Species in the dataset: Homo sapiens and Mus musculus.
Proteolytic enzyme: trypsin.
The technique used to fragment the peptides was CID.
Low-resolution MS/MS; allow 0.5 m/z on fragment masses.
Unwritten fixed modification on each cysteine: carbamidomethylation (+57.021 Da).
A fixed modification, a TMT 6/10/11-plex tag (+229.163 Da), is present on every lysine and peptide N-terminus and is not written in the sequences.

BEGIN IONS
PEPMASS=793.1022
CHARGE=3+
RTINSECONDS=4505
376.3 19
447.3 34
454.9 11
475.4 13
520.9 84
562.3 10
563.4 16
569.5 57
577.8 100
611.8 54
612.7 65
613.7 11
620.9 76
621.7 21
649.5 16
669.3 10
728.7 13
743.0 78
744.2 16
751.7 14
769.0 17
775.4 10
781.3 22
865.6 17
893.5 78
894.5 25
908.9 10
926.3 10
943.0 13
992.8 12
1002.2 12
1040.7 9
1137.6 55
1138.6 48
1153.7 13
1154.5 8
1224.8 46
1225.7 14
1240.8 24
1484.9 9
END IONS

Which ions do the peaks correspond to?
376.3 [y1 +K], 475.4 [y2 +V], 562.3 [y3 +S], 649.5 [y4 +S], 893.5 [y6 +PF], 447.3 [y6++], 1137.6 [y8 +PF], 569.5 [y8++], 1224.8 [y9 +S], 1153.7 [b9], 577.8 [b9++], 1240.8 [b10 +S], 620.9 [b10++], 1484.9 [b12 +PF], 743.0 [b12++], 908.9 [b15++ +PFS], 611.8 [b10-H2O++], 943.0 [b16-H2O++], 992.8 [b17-H2O++], 520.9 [b8++ or y7++], 669.3 [y10++ or b11++], 1040.7 [y7 or b8], 894.5 [y6 iso1], 1138.6 [y8 iso1], 1154.5 [b9 iso1], 1225.7 [y9 iso1]

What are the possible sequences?
GSHTNSINISPFPFSSVK
Estimated confidence: 99%

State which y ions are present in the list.
y1, y2, y3, y4, y6, y8 and y9.

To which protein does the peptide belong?
DNA excision repair protein ERCC-6-like (Ercc6l, Q8BHK9, Mus musculus), residues 1034 to 1051.

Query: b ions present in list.
b9, b10, b12 and b15.